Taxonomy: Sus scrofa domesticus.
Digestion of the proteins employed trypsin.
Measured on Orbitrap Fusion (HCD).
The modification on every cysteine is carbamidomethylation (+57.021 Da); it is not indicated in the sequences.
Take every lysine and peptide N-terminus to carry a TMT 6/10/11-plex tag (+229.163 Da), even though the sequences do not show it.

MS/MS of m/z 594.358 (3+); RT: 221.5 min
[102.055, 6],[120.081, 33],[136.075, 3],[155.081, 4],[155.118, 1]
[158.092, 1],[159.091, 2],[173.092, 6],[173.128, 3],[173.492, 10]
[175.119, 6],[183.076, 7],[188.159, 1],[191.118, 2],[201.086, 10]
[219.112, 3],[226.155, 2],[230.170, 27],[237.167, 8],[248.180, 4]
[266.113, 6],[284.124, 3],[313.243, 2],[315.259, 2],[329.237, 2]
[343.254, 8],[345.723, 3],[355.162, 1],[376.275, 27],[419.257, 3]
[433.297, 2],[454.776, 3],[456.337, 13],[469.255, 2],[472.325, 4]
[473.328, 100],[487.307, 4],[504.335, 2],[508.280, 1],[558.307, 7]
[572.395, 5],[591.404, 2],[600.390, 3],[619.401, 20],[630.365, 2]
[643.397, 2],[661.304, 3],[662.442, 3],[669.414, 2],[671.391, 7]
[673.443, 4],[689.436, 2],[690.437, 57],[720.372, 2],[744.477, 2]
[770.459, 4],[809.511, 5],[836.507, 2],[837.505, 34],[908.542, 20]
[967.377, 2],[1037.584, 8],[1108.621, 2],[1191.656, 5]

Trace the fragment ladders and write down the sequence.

The precursor has m/z 594.358 and charge 3+, which gives a neutral mass of 1780.052 Da.

Reading from the C-terminal end, the y series starts at water plus a proton (19.018):
y1 376.275: +357.257 = K(+229.16)
y2 473.328: +97.053 = P
y3 572.395: +99.067 = V
y4 673.443: +101.048 = T
y5 744.477: +71.034 = A
Intact peptide (MH+) less the final y ion: 1036.58 = a gap that this step does not resolve

b ladder as read from the N-terminus, with a proton (1.007) as the base:
b1 343.254: +342.247 = L/I with the terminal +229.16
b2 456.337: +113.083 = L/I
b3 619.401: +163.064 = Y
b4 690.437: +71.036 = A
b5 837.505: +147.068 = F
b6 908.542: +71.037 = A
b7 1037.584: +129.042 = E
b8 1108.621: +71.037 = A

LLYAFAEATVPK matches; calculated mass 1780.054 Da. The ladders do not distinguish L from I.

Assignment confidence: confident, 99%
Assigned peaks:
376.275 y1
473.328 y2
237.167 y2^2
572.395 y3
673.443 y4
744.477 y5
343.254 b1
456.337 b2
619.401 b3
690.437 b4
837.505 b5
908.542 b6
1037.584 b7
1108.621 b8
1191.656 b9-H2O
315.259 a1
591.404 a3
662.442 a4
809.511 a5
155.081 int(AT-H2O)
173.092 int(AT)
183.076 int(AE-H2O)
191.118 int(AF-CO)
201.086 int(AE)
219.112 int(AF)
102.055 imm. E
120.081 imm. F
136.075 imm. Y
230.170 whole tag